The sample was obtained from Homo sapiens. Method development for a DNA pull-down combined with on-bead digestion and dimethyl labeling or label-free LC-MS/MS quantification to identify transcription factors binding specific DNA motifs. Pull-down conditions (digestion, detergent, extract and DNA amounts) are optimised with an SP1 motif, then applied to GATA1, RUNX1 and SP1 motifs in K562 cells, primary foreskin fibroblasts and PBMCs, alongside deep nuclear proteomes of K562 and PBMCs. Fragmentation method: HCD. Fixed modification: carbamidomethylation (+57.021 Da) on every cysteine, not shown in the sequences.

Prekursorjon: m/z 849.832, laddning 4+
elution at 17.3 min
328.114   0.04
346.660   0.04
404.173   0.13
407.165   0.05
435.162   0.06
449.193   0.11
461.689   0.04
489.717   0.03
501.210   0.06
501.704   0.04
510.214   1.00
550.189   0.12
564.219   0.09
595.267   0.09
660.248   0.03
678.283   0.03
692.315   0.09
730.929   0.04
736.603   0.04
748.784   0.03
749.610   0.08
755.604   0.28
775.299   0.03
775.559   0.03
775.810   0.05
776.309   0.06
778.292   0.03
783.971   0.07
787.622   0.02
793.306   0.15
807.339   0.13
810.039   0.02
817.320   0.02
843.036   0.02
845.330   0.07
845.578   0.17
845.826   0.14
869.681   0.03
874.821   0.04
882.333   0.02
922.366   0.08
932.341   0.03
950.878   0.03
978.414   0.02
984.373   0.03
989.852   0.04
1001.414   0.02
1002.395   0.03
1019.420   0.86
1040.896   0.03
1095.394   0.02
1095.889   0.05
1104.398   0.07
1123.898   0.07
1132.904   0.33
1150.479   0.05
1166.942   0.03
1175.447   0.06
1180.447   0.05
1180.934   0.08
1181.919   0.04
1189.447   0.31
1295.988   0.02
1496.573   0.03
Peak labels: y3 +NCR (449.193), y4 +D (564.219), y5 +K (692.315), y5 2+ (346.660), y6 +D (807.339), y6 2+ (404.173), y7 +D (922.366), y7 2+ (461.689), y8 +P (1019.420), y8 2+ (510.214), y10 2+ +GI (595.267), y15 2+ (882.333), y16 2+ +H (950.878), y19 3+ +ACD (749.610), y27 4+ (775.559), b4 (435.162), b5 +D (550.189), b6 +K (678.283), b7 +D (793.306), b9 +GK (978.414), b9 2+ (489.717), b11 +GD (1150.479), b14 +ACD (1496.573), b14 2+ (748.784), b15 2+ +H (817.320), b16 2+ +D (874.821), b17 2+ +D (932.341), b18 2+ +D (989.852), b18 3+ (660.248), b20 2+ +ND (1104.398), b20 3+ (736.603), b21 2+ +G (1132.904), b21 3+ (755.604), b22 2+ +I (1189.447), y8-H2O (1001.414), y8-NH3 (1002.395), y8-H2O 2+ (501.210), y8-NH3 2+ (501.704), b7-H2O (775.299), b20-H2O 2+ (1095.394), b20-NH3 2+ (1095.889), b22-H2O 2+ (1180.447), b22-NH3 2+ (1180.934), a4 (407.165), precursor-H2O 4+ (845.330), precursor-NH3 4+ (845.578), int(PDD) (328.114), y27 4+ isotope (775.810), precursor-NH3 4+ isotope (845.826)
Candidates, best first:
1) [-17.0265]-QADHDKDGKGDACDHDDDNDGIPDDKDNCR | 99%
PTMs: cyclisation to pyroglutamate on the N-terminus
Theoretical neutral mass: 3395.2923 Da
Intensity explained: 90%
Protein's organism: Homo sapiens
Neutral mass: 3395.299 Da